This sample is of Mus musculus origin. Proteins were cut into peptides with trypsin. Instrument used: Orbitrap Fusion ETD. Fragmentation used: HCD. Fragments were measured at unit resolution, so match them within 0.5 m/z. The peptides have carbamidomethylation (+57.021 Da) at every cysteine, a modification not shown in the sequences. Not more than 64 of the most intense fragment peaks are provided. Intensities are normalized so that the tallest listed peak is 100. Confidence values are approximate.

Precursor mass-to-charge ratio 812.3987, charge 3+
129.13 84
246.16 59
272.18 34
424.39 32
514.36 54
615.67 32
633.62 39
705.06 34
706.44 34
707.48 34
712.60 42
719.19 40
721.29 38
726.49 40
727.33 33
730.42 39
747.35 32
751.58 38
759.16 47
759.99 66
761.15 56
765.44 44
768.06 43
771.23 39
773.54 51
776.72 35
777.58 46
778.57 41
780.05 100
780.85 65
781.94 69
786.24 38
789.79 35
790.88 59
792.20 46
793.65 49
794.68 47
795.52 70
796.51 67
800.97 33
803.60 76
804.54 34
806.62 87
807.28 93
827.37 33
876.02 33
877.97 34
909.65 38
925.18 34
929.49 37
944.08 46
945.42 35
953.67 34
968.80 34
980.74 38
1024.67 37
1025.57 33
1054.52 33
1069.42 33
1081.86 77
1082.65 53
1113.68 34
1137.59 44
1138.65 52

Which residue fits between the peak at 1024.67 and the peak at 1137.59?
The distance between the peaks is 112.92, which fits the residue mass of leucine or isoleucine (L/I), 113.08.

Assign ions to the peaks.
| m/z | ion |
|---|---|
| 514.36 | y4 |
| 909.65 | y7 +EEH |
| 1024.67 | y8 +D |
| 1137.59 | y9 +L |
| 633.62 | y10^2 +K |
| 876.02 | y15^2 |
| 1081.86 | y18^2 +CNH |
| 1069.42 | b9 |
| 706.44 | b12^2 +TKL |
| 246.16 | a2 |
| 806.62 | precursor-H2O^3 |

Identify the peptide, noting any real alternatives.
CICNHLSLATKLDEEHPELR, probability 0.99

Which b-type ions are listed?
b9 and b12.

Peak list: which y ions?
y4, y7, y8, y9, y10, y15 and y18.

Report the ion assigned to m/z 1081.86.
Ion: y18^2. m/z: 1081.86. Corresponds to the last 18 residues (CNHLSLATKLDEEHPELR), charge 2+.

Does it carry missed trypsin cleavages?
Yes: after K11 (1 in all).